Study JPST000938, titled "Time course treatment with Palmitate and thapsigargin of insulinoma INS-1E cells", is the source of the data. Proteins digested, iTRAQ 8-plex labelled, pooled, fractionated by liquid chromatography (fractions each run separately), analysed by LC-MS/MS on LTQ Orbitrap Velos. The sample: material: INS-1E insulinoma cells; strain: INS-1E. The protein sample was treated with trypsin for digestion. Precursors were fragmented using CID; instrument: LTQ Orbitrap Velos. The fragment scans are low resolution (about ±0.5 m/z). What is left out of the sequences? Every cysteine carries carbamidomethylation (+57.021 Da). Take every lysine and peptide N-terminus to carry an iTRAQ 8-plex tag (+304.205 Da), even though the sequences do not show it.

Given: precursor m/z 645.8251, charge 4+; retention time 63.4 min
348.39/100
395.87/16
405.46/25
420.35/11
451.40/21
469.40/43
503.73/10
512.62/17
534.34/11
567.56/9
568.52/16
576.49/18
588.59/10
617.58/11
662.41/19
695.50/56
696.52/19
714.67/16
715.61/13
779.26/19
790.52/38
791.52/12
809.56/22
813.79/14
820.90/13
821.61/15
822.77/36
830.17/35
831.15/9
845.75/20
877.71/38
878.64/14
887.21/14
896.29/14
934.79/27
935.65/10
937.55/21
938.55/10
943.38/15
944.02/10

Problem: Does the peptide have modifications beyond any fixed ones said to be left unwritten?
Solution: Affirmative: oxidation on M16.

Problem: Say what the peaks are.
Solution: 348.39 is y3 2+, 695.50 is y3, 469.40 is b6 2+, 877.71 is b13-H2O 2+, 790.52 is b5, 822.77 is y11 2+, 830.17 is b12 2+, 405.46 is y4 2+, 809.56 is y4, 451.40 is y1, 937.55 is b6, 662.41 is b4, 779.26 is y10 2+ or b11 2+, 696.52 is y3 isotope, 576.49 is y7 2+, 568.52 is b8-H2O 2+, 714.67 is y9 2+, 896.29 is y12 2+, 534.34 is b3, 420.35 is b1, 938.55 is b6 isotope

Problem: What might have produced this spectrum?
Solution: DGGQQFSEEFQTLNPM(+15.99)K
Estimated probability: 99%